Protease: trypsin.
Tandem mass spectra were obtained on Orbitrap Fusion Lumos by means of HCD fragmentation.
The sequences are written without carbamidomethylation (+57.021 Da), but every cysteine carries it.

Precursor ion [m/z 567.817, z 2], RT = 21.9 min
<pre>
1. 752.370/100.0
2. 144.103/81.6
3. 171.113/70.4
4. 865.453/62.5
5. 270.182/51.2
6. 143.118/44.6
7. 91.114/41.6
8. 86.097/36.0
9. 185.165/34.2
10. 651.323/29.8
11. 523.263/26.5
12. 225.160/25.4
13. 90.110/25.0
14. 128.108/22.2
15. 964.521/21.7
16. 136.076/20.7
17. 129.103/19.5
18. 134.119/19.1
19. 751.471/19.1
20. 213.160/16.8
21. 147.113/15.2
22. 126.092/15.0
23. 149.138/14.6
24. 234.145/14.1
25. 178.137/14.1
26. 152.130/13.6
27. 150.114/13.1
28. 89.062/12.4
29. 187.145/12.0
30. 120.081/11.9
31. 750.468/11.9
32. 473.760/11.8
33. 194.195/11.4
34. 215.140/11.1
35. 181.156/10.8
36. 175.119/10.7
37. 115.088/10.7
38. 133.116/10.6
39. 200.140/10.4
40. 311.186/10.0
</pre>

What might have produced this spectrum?
VAVLTQYNAR
Assignment confidence: highly likely, 90%
Not ruled out: VAVITQYNAR, less likely, 10%
Mass alone cannot separate the I and L versions.

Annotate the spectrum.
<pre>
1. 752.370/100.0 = y6
2. 144.103/81.6 = ?
3. 171.113/70.4 = b2
4. 865.453/62.5 = y7
5. 270.182/51.2 = b3
6. 143.118/44.6 = a2
7. 91.114/41.6 = ?
8. 86.097/36.0 = imm(L/I)
9. 185.165/34.2 = int VL-CO
10. 651.323/29.8 = y5
11. 523.263/26.5 = y4
12. 225.160/25.4 = ?
13. 90.110/25.0 = ?
14. 128.108/22.2 = ?
15. 964.521/21.7 = y8
16. 136.076/20.7 = imm(Y)
17. 129.103/19.5 = ?
18. 134.119/19.1 = ?
19. 751.471/19.1 = ?
20. 213.160/16.8 = int VL
21. 147.113/15.2 = ?
22. 126.092/15.0 = ?
23. 149.138/14.6 = ?
24. 234.145/14.1 = ?
25. 178.137/14.1 = ?
26. 152.130/13.6 = ?
27. 150.114/13.1 = ?
28. 89.062/12.4 = ?
29. 187.145/12.0 = int LT-CO
30. 120.081/11.9 = ?
31. 750.468/11.9 = ?
32. 473.760/11.8 = y8-H2O++
33. 194.195/11.4 = ?
34. 215.140/11.1 = int LT
35. 181.156/10.8 = ?
36. 175.119/10.7 = y1
37. 115.088/10.7 = ?
38. 133.116/10.6 = ?
39. 200.140/10.4 = ?
40. 311.186/10.0 = ?
</pre>

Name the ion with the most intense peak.
It is y6 at m/z 752.370: the last 6 residues (TQYNAR), charge 1+.

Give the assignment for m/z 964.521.
Identity of m/z 964.521: y8 - the last 8 residues (VLTQYNAR), charge 1+.

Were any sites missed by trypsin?
It has none.